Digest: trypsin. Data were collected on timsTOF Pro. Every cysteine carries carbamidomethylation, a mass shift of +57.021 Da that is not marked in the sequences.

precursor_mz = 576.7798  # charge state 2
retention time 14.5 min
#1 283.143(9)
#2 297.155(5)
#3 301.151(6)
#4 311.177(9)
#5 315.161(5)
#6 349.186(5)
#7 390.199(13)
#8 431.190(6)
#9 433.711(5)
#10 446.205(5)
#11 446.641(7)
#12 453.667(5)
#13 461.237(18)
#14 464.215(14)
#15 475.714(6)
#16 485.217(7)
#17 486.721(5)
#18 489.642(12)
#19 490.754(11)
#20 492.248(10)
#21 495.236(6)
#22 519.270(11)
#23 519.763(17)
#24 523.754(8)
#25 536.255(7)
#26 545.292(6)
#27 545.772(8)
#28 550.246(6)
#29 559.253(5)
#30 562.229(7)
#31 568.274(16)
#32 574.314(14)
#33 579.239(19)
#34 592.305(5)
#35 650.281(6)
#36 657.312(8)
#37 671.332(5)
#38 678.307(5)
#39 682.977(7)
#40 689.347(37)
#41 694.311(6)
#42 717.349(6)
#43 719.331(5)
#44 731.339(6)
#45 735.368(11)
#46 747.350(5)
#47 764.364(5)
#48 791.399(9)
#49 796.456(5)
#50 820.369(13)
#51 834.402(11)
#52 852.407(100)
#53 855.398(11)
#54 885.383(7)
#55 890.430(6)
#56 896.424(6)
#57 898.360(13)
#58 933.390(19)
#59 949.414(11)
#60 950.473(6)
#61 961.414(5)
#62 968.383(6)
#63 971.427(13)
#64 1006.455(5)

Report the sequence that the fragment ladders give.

Given a precursor m/z of 576.7798 and a charge of 2+, the neutral mass equals 1151.545 Da.

The y series is read from the C-terminus and starts from water plus a proton (19.018):
y? 390.199: +371.181 = residues not identified by this step
y? 461.237: +71.038 = A
y? 574.314: +113.077 = L/I
y? 689.347: +115.033 = D
y? 852.407: +163.060 = Y
Interval from the last y ion to the full peptide (MH+): 300.15 = residues not identified by this step

b series (read from the N-terminus; start 1.007, a proton):
b? 301.151: +300.144 = residues not identified by this step
b? 464.215: +163.064 = Y
b? 579.239: +115.024 = D
b? 820.369: +241.130 = maybe L/I + Q; order not shown
b? 949.414: +129.045 = E
b? 1006.455: +57.041 = G
The gap from the last b ion to the whole peptide (MH+, less water) is 128.09, which corresponds to K

b 820.369 plus y 390.199 differs from the neutral mass plus two protons by 57.01 = G

The steps fix {300.144}YDLAGEGK, where a mass stands for residues that they leave open. Mass does not tell L from I, so L stands for either.

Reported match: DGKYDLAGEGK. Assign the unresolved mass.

300.144: DGK, 300.143 by calculation
Total: 1151.546 Da calculated, 1151.545 Da from the precursor.

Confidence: 99%
Ion assignments:
283.143: b3-H2O
301.151: b3
315.161: y3-H2O
349.186: int. GKY
390.199: y4
446.205: b4-H2O
461.237: y5
464.215: b4
490.754: y9^2
519.270: y10^2
568.274: precursor-NH3^2
574.314: y6
579.239: b5
671.332: y7-H2O
689.347: y7
820.369: b8
834.402: y8-H2O
852.407: y8
949.414: b9
1006.455: b10